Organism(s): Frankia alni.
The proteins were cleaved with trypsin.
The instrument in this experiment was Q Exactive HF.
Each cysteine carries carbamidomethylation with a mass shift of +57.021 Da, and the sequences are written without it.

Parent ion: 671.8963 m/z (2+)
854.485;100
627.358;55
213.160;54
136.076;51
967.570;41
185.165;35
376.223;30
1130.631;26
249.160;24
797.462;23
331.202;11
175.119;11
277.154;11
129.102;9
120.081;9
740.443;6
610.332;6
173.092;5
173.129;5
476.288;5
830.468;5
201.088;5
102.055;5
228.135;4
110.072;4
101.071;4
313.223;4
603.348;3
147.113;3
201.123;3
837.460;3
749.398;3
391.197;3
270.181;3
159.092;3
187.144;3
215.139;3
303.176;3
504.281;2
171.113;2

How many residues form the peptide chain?
A total of 12 residues.

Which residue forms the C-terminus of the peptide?
It is arginine (R).

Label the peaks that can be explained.
175.119 y(1) +R
303.176 y(2) +Q
627.358 y(5) +PNL
740.443 y(6) +L
797.462 y(7) +G
854.485 y(8) +G
967.570 y(9) +L
1130.631 y(10) +Y
213.160 b(2) +VL
376.223 b(3) +Y
603.348 b(6) +LGG
610.332 y(5)-NH3
837.460 y(8)-NH3
185.165 a(2)
171.113 internal LG
228.135 internal NL
249.160 internal LY-CO
277.154 internal LY
391.197 internal YLGG
101.071 imm. Q
136.076 imm. Y

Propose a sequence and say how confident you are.
VLYLGGLPNLQR
How sure: confident, 99%

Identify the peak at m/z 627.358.
It is y(5) at m/z 627.358: the last 5 residues (PNLQR), charge 1+.

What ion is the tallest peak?
The signal at m/z 854.485 is annotated y(8): the last 8 residues (GGLPNLQR), charge 1+.

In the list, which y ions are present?
y1, y2, y5, y6, y7, y8, y9 and y10.